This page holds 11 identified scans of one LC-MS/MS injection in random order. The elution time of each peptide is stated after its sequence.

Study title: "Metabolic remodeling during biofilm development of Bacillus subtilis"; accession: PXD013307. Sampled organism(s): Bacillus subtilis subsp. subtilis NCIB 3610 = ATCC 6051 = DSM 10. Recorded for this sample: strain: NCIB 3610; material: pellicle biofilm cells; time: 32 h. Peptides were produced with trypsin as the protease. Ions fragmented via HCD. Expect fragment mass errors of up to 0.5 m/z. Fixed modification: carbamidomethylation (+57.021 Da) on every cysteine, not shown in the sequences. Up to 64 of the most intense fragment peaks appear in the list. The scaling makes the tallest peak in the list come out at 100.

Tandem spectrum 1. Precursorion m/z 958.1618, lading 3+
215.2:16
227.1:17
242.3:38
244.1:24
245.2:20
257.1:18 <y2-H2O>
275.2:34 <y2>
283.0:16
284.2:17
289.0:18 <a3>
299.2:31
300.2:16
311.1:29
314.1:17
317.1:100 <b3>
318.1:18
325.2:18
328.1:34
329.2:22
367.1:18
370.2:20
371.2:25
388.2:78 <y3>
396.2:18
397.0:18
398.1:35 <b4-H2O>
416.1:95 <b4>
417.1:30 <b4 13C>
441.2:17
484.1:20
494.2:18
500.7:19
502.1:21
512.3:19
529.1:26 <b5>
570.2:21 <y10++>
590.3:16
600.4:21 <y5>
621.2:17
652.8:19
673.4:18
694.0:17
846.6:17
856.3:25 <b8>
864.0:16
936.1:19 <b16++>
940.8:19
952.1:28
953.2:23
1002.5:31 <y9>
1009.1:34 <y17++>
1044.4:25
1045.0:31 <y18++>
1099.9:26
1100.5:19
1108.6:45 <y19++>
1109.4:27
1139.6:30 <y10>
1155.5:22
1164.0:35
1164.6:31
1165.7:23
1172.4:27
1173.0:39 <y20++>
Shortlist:
* DSNVIQQALTNAEYWHGVMDVIIKK 99%
tR = 66.0 min

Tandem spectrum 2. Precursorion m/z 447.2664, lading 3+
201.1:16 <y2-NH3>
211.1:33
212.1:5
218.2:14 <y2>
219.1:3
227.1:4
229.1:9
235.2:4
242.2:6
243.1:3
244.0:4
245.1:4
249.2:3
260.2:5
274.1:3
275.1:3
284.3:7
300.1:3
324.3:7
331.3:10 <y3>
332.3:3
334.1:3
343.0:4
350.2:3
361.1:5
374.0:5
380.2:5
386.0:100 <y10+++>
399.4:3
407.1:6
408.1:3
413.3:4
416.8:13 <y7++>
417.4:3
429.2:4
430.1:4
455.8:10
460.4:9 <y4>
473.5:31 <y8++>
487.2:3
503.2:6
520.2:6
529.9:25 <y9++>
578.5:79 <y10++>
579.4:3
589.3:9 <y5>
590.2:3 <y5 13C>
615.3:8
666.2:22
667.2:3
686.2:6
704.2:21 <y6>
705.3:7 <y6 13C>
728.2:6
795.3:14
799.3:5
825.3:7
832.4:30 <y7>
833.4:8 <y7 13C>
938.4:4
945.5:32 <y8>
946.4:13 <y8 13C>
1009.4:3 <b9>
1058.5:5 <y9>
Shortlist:
* AIPIIKDEELAK 99%
tR = 35.4 min

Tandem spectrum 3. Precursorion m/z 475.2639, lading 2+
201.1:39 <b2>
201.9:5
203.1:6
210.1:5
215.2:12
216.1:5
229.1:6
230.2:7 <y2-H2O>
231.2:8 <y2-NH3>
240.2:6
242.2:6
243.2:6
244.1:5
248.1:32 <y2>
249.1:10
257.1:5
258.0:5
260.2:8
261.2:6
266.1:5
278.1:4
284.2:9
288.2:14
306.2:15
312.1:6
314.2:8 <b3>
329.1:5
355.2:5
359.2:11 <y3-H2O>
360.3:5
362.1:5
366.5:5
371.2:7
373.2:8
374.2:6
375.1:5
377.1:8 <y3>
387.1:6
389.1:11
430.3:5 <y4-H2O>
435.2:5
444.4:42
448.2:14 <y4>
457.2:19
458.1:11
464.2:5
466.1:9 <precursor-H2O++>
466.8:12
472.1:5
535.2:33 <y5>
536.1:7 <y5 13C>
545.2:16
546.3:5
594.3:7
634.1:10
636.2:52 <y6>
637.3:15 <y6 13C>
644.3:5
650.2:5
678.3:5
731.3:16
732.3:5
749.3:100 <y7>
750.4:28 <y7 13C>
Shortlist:
* SILTSAETK 99%
tR = 25.7 min

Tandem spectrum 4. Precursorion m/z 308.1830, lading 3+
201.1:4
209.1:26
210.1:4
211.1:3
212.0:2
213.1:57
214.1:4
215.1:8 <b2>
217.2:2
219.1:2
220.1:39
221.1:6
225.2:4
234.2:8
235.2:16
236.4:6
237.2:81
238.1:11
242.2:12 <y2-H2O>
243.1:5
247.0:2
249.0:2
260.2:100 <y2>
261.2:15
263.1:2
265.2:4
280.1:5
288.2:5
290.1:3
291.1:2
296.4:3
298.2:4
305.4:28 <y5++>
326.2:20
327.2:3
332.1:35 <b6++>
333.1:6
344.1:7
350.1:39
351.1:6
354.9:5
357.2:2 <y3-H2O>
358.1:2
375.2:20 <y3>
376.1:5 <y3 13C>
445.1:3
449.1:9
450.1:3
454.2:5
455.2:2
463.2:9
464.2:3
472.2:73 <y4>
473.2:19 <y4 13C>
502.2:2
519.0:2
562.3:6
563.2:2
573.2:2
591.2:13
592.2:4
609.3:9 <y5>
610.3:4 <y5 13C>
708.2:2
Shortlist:
* TIVHPDLK 98%
tR = 23.7 min

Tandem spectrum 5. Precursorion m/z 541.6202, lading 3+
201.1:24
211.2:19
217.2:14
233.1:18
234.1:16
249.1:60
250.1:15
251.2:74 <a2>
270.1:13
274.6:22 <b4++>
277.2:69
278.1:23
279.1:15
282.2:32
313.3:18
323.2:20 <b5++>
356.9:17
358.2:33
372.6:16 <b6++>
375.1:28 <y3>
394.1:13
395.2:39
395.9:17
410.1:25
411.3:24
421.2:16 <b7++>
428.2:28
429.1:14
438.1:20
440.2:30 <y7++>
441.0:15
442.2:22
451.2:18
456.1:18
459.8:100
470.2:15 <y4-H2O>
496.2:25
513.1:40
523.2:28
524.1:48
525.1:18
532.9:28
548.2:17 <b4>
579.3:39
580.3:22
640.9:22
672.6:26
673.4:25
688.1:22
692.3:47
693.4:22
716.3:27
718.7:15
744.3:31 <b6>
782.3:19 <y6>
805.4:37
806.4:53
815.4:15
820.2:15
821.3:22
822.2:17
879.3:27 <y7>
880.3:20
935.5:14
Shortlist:
* DYLRPVPFM(+15.99)LPMK 98%
tR = 51.0 min

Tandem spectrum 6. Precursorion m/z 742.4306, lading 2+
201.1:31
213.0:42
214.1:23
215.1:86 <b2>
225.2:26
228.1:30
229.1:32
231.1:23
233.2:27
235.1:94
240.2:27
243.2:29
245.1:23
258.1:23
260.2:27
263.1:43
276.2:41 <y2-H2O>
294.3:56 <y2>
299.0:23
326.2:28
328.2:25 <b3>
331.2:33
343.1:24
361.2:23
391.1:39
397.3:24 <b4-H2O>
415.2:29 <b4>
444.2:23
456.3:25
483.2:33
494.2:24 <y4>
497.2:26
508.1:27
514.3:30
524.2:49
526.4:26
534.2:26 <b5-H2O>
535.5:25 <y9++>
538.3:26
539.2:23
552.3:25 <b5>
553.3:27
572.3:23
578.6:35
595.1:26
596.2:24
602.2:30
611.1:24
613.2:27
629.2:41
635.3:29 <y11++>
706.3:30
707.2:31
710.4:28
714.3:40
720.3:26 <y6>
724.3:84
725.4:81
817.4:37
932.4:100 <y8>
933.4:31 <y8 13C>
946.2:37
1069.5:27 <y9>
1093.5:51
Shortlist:
* TLLSHPDLLSIFK 99%
tR = 55.7 min

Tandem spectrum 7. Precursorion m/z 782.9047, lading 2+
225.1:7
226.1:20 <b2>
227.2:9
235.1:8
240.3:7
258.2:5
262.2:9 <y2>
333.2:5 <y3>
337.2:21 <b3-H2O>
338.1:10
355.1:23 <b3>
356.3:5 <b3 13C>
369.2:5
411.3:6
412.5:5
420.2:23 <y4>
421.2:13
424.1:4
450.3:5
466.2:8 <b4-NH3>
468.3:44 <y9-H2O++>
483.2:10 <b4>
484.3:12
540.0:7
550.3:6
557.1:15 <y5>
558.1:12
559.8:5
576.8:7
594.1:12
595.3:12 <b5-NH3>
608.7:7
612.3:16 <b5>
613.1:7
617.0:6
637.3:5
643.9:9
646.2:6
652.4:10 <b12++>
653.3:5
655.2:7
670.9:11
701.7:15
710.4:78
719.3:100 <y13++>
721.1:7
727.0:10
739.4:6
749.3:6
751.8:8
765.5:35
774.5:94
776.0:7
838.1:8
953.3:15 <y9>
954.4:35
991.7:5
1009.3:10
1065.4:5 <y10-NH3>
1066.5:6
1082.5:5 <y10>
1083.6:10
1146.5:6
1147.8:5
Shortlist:
* KPEKEPEAVHSADK 99%
tR = 14.4 min

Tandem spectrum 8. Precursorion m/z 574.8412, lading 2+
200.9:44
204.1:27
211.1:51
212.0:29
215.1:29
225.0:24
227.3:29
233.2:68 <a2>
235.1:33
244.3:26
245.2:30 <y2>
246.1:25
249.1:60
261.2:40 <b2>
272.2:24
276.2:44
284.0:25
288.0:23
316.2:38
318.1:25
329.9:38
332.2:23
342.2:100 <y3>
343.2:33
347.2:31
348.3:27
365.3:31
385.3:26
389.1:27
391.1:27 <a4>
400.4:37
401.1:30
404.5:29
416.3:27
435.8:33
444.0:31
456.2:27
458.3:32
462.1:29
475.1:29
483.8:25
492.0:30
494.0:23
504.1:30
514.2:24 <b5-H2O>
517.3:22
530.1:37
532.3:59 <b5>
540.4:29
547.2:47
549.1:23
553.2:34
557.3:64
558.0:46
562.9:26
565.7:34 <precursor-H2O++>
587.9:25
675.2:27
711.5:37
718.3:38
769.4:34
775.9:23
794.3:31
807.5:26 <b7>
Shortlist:
* LFSAIFQPLL 90%
tR = 71.6 min

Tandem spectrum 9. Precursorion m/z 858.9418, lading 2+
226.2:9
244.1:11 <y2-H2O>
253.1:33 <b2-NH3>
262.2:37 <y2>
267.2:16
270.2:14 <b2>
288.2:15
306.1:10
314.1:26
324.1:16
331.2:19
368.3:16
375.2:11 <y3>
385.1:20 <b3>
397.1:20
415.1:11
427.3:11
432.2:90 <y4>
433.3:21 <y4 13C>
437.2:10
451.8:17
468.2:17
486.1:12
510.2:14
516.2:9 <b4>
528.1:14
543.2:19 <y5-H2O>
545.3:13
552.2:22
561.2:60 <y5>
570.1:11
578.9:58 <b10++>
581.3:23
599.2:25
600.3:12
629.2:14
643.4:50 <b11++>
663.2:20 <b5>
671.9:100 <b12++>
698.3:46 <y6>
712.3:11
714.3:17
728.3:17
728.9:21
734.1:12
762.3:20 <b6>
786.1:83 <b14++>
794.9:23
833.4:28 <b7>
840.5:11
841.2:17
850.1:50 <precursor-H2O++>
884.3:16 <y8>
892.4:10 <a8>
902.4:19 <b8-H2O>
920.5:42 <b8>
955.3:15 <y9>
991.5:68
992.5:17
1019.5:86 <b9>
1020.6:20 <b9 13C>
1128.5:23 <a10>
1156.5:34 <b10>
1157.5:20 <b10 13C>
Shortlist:
* IRDMFVASVHEGLDK 99%
tR = 34.6 min

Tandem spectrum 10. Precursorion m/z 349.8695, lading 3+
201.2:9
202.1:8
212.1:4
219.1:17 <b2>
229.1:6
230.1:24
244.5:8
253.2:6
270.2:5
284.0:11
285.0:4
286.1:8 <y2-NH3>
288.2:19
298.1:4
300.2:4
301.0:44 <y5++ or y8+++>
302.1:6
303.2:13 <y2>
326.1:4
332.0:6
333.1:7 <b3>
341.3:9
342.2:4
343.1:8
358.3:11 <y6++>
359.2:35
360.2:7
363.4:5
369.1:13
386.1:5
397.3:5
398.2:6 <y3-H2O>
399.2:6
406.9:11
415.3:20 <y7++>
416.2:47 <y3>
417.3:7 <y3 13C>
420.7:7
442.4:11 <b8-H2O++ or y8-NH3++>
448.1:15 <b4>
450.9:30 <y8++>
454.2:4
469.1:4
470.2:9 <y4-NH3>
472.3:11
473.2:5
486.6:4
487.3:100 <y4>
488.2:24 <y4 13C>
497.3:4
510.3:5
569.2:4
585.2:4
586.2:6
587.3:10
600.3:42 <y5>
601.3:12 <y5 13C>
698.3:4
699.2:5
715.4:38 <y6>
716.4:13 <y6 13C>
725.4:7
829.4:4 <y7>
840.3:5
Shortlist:
* FANDLALRK 99%
tR = 26.8 min

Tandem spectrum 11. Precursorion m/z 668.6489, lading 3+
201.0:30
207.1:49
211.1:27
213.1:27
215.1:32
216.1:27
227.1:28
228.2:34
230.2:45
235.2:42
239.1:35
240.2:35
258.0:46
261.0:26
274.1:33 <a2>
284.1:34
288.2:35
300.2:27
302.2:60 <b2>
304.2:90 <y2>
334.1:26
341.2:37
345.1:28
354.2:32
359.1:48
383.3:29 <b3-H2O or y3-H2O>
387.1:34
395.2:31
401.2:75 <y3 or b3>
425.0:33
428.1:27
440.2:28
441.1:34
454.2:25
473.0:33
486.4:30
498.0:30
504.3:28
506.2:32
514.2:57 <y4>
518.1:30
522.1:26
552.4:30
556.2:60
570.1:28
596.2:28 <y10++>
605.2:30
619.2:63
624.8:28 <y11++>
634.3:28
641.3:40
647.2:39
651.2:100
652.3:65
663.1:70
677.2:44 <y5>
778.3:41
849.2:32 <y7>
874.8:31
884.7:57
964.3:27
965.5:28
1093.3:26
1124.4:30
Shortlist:
* DWVQLNGPNMGDYLPER 99%
tR = 51.0 min